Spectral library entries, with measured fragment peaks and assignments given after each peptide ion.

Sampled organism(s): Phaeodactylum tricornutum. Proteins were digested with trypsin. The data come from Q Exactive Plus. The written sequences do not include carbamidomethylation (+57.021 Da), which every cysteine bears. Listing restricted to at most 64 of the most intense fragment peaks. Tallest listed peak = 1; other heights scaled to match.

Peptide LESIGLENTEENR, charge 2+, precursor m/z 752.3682
* 1390.647;0.021 = y_12
* 1261.599;0.310 = y_11
* 1244.577;0.034 = y_11-NH3
* 1243.593;0.021 = y_11-H2O
* 1215.641;0.029
* 1174.568;0.135 = y_10
* 1151.649;0.026
* 1061.485;1.000 = y_9
* 1044.461;0.091 = y_9-NH3
* 1043.474;0.040 = y_9-H2O
* 1004.461;0.203 = y_8
* 989.499;0.022
* 891.377;0.424 = y_7
* 874.357;0.058 = y_7-NH3
* 873.367;0.062 = y_7-H2O
* 762.335;0.318 = y_6
* 745.309;0.057 = y_6-NH3
* 648.293;0.115 = y_5
* 587.787;0.020 = y_10^2
* 547.246;0.084 = y_4
* 500.272;0.031 = b_5
* 482.259;0.040 = b_5-H2O
* 472.278;0.027 = a_5
* 454.266;0.023
* 425.238;0.041 = b_4-H2O
* 418.204;0.104 = y_3
* 415.256;0.036
* 398.228;0.022
* 397.244;0.073
* 387.187;0.034 = int(ESIG)
* 371.228;0.022 = int(SIGL)
* 369.176;0.072
* 353.218;0.044
* 343.234;0.031
* 330.165;0.354 = b_3
* 312.155;0.467 = b_3-H2O
* 302.099;0.021
* 300.155;0.033 = int(GLE)
* 294.145;0.032
* 290.117;0.024
* 289.161;0.160 = y_2
* 284.196;0.030 = int(IGL)
* 272.135;0.029 = y_2-NH3
* 258.144;0.106 = int(SIG)
* 244.093;0.020 = int(EN)
* 243.133;0.578 = b_2
* 240.133;0.023 = int(SIG-H2O)
* 217.081;0.055 = int(ES)
* 216.097;0.021 = int(NT)
* 215.139;0.433 = a_2
* 201.123;0.083 = int(SI)
* 199.071;0.043 = int(ES-H2O)
* 197.128;0.025
* 175.119;0.121 = y_1
* 173.128;0.311 = int(SI-CO)
* 171.112;0.083 = int(IG)
* 158.092;0.019 = y_1-NH3
* 155.117;0.030
* 147.113;0.019
* 143.118;0.089 = int(IG-CO)
* 136.076;0.027
* 129.102;0.032
* 120.081;0.026
* 110.071;0.020
Probability correct: 0.99

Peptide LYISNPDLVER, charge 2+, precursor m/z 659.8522
* 1205.607;0.050 = y_10
* 1077.547;0.061
* 1042.549;0.441 = y_9
* 978.481;0.032
* 940.432;0.036
* 929.463;0.686 = y_8
* 842.431;0.197 = y_7
* 825.407;0.030 = y_7-NH3
* 822.419;0.030
* 728.389;0.604 = y_6
* 711.370;0.038
* 707.411;0.043
* 631.331;0.065 = y_5
* 537.312;0.121
* 516.312;0.310 = y_4
* 440.261;0.037
* 425.236;0.035 = int(PDLV)
* 404.695;0.033
* 403.229;0.048 = y_3
* 364.698;0.058 = y_6^2
* 329.147;0.052
* 326.170;0.048 = int(PDL)
* 315.164;0.049 = int(ISN)
* 304.158;0.058 = y_2
* 297.155;0.047 = int(ISN-H2O)
* 277.153;0.653 = b_2
* 272.174;0.029
* 269.158;0.051
* 261.156;0.038
* 255.145;0.033
* 249.158;1.000 = a_2
* 249.098;0.029
* 244.092;0.035
* 242.149;0.086
* 233.163;0.032
* 228.133;0.031
* 226.118;0.046
* 215.138;0.062
* 214.154;0.283
* 213.085;0.036 = int(PD)
* 202.081;0.034 = int(SN)
* 201.122;0.106 = int(IS)
* 200.138;0.039
* 199.180;0.029
* 197.127;0.043
* 191.117;0.039
* 187.143;0.040
* 186.122;0.033
* 185.164;0.038
* 183.112;0.063 = int(IS-H2O)
* 175.118;0.266 = y_1
* 173.127;0.048 = int(IS-CO)
* 171.112;0.033
* 169.133;0.051
* 159.091;0.091
* 147.112;0.079
* 143.117;0.079
* 136.075;0.811 = Imm-Y
* 130.086;0.045
* 129.102;0.294
* 120.080;0.287
* 110.071;0.104
* 102.055;0.039 = Imm-E
* 101.071;0.150
Probability correct: 0.99

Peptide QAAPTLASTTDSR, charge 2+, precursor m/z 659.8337
* 1135.635;0.254
* 1119.569;0.255 = y_11
* 1048.522;1.000 = y_10
* 1038.570;0.396
* 975.463;0.301
* 958.433;0.271
* 941.515;0.263
* 850.423;0.129 = y_8
* 847.405;0.463
* 787.362;0.141
* 776.350;0.151
* 737.340;0.442 = y_7
* 718.363;0.426
* 700.330;0.336
* 682.349;0.321
* 666.297;0.345 = y_6
* 651.317;0.299 = p-NH3^2
* 650.822;0.147 = p-H2O^2
* 607.301;0.147
* 589.317;0.349
* 585.297;0.453
* 568.315;0.275
* 519.788;0.252
* 490.251;0.348
* 476.232;0.390
* 472.216;0.146
* 471.261;0.250
* 347.191;0.397
* 341.678;0.284
* 329.185;0.622
* 279.133;0.260
* 276.166;0.305
* 271.138;0.405 = b_3
* 262.150;0.650 = y_2
* 259.091;0.298
* 254.112;0.303 = b_3-NH3
* 253.129;0.148 = b_3-H2O
* 241.081;0.240
* 240.098;0.223
* 226.118;0.284
* 218.150;0.638
* 216.097;0.339
* 215.138;0.134
* 213.086;0.141
* 201.123;0.153
* 200.138;0.271
* 200.102;0.554 = b_2
* 199.107;0.234
* 197.127;0.286
* 195.112;0.131
* 187.144;0.234
* 185.091;0.332
* 183.076;0.145 = b_2-NH3
* 182.091;0.246 = b_2-H2O
* 177.101;0.144
* 175.118;0.761 = y_1
* 171.112;0.289
* 159.076;0.304
* 157.096;0.253
* 155.081;0.134
* 147.112;0.564
* 143.117;0.261
* 141.065;0.234
* 136.075;0.966
Probability correct: 0.99

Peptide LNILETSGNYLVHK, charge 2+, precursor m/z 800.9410
* 1373.737;0.027 = y_12
* 1260.652;0.168 = y_11
* 1147.570;0.195 = y_10
* 1130.549;0.049 = y_10-NH3
* 1129.565;0.092 = y_10-H2O
* 1018.527;0.219 = y_9
* 1001.487;0.043
* 929.518;0.073
* 917.485;0.090 = y_8
* 902.521;0.049
* 901.514;0.046
* 830.447;0.094 = y_7
* 671.367;0.022
* 496.322;0.043 = y_4
* 409.279;0.021
* 383.238;0.084 = y_3
* 382.205;0.026
* 367.231;0.022
* 357.175;0.026
* 341.216;0.329 = b_3
* 313.221;0.023 = a_3
* 296.195;0.076
* 284.170;0.230 = y_2
* 268.163;0.039
* 266.160;0.113 = y_2-H2O
* 258.143;0.021
* 256.199;0.024
* 244.165;0.076
* 243.132;0.045 = int(LE)
* 242.148;0.024
* 237.132;0.052 = int(VH)
* 228.133;1.000 = b_2
* 227.174;0.051 = int(IL)
* 226.117;0.050
* 215.137;0.046 = int(LE-CO)
* 213.157;0.023 = int(LV)
* 211.106;0.083 = b_2-NH3
* 201.123;0.097
* 200.138;0.130 = a_2
* 199.179;0.079 = int(IL-CO)
* 197.127;0.044
* 187.144;0.036
* 185.164;0.022 = int(LV-CO)
* 183.148;0.023
* 183.112;0.095
* 175.118;0.095
* 173.127;0.067
* 173.092;0.033
* 171.112;0.023
* 169.132;0.022
* 169.097;0.026
* 159.091;0.047
* 159.076;0.026
* 156.076;0.043
* 155.081;0.028
* 147.112;0.121 = y_1
* 143.117;0.103
* 141.101;0.039
* 136.075;0.169 = Imm-Y
* 133.060;0.054
* 130.085;0.078 = y_1-NH3
* 129.102;0.291 = y_1-H2O
* 127.086;0.046
* 120.080;0.156
Probability correct: 0.99

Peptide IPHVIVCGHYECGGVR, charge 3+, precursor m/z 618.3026
* 1406.624;0.209 = y_12
* 1293.542;0.273 = y_11
* 1194.473;0.394 = y_10
* 1034.443;0.368 = y_9
* 984.448;0.059
* 977.420;0.148 = y_8
* 870.377;0.078
* 840.362;0.832 = y_7
* 821.879;0.126 = y_14^2
* 753.349;0.439 = y_13^2
* 723.404;0.123
* 703.816;0.564 = y_12^2
* 677.300;0.535 = y_6
* 666.337;0.103
* 647.275;0.440 = y_11^2
* 624.332;0.060
* 597.740;0.530 = y_10^2
* 590.303;0.198
* 580.606;0.181 = y_15^3
* 567.268;0.064
* 565.316;0.092
* 554.233;0.070
* 548.257;1.000 = y_5
* 539.274;0.090
* 517.724;0.108 = y_9^2
* 489.215;0.261 = y_8^2
* 447.270;0.111 = b_4
* 436.730;0.109
* 426.190;0.065
* 407.229;0.134
* 402.201;0.149
* 388.704;0.082
* 388.197;0.200
* 355.116;0.065 = int(CGH)
* 350.217;0.141 = int(HVI)
* 348.202;0.152 = b_3
* 334.186;0.162 = int(PHV)
* 332.207;0.169
* 330.191;0.110 = b_3-H2O
* 251.101;0.180
* 244.165;0.227
* 237.134;0.583 = int(HV)
* 235.118;0.941 = int(PH)
* 226.154;0.095
* 213.159;0.300 = int(VI)
* 211.143;0.105 = b_2
* 209.139;0.720 = int(HV-CO)
* 207.124;0.143 = int(PH-CO)
* 185.164;0.358 = int(VI-CO)
* 183.149;0.143 = a_2
* 175.118;0.289 = y_1
* 167.092;0.113
* 166.061;0.276
* 164.118;0.103
* 158.092;0.067 = y_1-NH3
* 157.133;0.071
* 155.081;0.122
* 147.112;0.161
* 143.117;0.093
* 138.066;0.063
* 136.075;0.523 = Imm-Y
* 133.043;0.100 = Imm-C(cam)
* 130.086;0.105
* 129.102;0.309
Probability correct: 0.99